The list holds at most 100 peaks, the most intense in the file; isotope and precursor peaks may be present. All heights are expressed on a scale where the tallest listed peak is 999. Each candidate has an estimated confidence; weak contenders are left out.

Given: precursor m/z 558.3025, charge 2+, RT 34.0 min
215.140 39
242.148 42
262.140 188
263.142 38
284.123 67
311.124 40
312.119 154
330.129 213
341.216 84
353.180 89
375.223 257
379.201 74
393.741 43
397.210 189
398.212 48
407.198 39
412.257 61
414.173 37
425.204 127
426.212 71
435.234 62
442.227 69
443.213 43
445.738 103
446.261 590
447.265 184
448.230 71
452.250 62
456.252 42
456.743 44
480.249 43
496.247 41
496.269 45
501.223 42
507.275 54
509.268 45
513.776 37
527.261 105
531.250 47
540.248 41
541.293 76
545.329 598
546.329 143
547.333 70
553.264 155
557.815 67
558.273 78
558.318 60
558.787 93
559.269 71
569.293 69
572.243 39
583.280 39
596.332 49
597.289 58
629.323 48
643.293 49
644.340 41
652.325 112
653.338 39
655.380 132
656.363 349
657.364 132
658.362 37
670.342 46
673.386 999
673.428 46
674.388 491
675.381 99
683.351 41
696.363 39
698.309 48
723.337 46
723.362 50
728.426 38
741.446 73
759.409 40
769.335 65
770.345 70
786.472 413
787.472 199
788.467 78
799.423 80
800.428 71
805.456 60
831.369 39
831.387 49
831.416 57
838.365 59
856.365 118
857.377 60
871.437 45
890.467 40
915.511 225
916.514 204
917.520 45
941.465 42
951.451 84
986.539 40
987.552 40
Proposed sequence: EAEIQVAIDK
Match probability: 0.99
Runners-up: none close
Theoretical neutral mass: 1114.5870 Da; Mass error: +3.1 ppm; Share of listed intensity explained: 62%; Bonds covered: 7 of 9; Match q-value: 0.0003; Neutral mass: 1114.590 Da; Residues whose order the peaks leave open: E1-A2, D9-K10
Fragment assignments: 242.148 -> int IQ | 262.140 -> y2 | 263.142 -> y2 13C | 312.119 -> b3-H2O | 330.129 -> b3 | 341.216 -> int IQV | 375.223 -> y3 | 393.741 -> y7 2+ | 412.257 -> int IQVA | 425.204 -> b4-H2O | 442.227 -> int AEIQ | 443.213 -> b4 | 446.261 -> y4 | 447.265 -> y4 13C | 545.329 -> y5 | 546.329 -> y5 13C | 547.333 -> y5 13C2 | 553.264 -> b5-H2O | 652.325 -> b6-H2O | 655.380 -> y6-H2O | 656.363 -> y6-NH3 | 657.364 -> y6-NH3 13C | 658.362 -> y6-NH3 13C2 | 670.342 -> b6 | 673.386 -> y6 | 674.388 -> y6 13C | 723.362 -> b7-H2O | 786.472 -> y7 | 787.472 -> y7 13C | 915.511 -> y8 | 916.514 -> y8 13C | 917.520 -> y8 13C2

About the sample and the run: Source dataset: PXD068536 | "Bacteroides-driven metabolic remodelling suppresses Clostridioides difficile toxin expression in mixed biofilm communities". Sample: Phocaeicola dorei CL02T00C15. Biofilms in SAB+ medium under anaerobic conditions; tryptic digestion; label-free nanoLC (C18 PepSep) coupled to timsTOF Pro in DDA-PASEF mode. The peptides come from proteins digested with trypsin. The data come from timsTOF Pro.